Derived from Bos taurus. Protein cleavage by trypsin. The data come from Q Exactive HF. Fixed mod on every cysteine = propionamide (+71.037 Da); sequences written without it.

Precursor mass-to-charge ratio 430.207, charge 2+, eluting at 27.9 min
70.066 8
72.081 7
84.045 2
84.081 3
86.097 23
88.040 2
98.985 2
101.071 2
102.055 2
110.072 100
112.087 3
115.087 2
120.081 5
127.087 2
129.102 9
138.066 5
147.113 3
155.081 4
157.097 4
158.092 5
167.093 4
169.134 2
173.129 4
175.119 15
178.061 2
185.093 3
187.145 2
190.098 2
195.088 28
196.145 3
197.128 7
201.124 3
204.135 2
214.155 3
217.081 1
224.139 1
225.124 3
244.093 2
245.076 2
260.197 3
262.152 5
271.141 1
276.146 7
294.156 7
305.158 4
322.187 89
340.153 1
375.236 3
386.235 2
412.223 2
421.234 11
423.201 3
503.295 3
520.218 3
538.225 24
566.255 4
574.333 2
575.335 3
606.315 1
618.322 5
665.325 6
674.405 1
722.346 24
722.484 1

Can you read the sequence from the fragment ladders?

The precursor ion (m/z 430.207, charge 2+) has a neutral mass of 858.399 Da.

From a start of water plus a proton (19.018), the y ions read from the C-terminal end:
y1 175.119: +156.101 = R
y2 322.187: +147.068 = F
y4 566.255: +244.068 = possibly D + E (order not shown)
y5 665.325: +99.070 = V
y6 722.346: +57.021 = G
Step from the final y ion to the whole peptide (MH+): 137.06 = H

b-ion ladder, read starting at the N-terminus, from a single proton (1.007):
b2 195.088: +194.081 = possibly G + H (order not shown)
b3 294.156: +99.068 = V
b4 423.201: +129.045 = E
b5 538.225: +115.024 = D
The gap from the last b ion to the whole peptide (MH+, less water) is 303.17, which corresponds to possibly F + R (order not shown)

The matched sequence, HGVEDFR, has a theoretical mass of 858.398 Da.

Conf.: almost certain, 99%
Assigned peaks:
* 175.119 = y(1)
* 322.187 = y(2)
* 566.255 = y(4)
* 665.325 = y(5)
* 722.346 = y(6)
* 195.088 = b(2)
* 294.156 = b(3)
* 423.201 = b(4)
* 538.225 = b(5)
* 158.092 = y(1)-NH3
* 305.158 = y(2)-NH3
* 276.146 = b(3)-H2O
* 520.218 = b(5)-H2O
* 167.093 = a(2)
* 129.102 = internal GV-CO
* 157.097 = internal GV
* 217.081 = internal ED-CO
* 245.076 = internal ED
* 72.081 = immonium V
* 84.045 = immonium E-H2O
* 88.040 = immonium D
* 102.055 = immonium E
* 110.072 = immonium H
* 112.087 = immonium R-NH3
* 120.081 = immonium F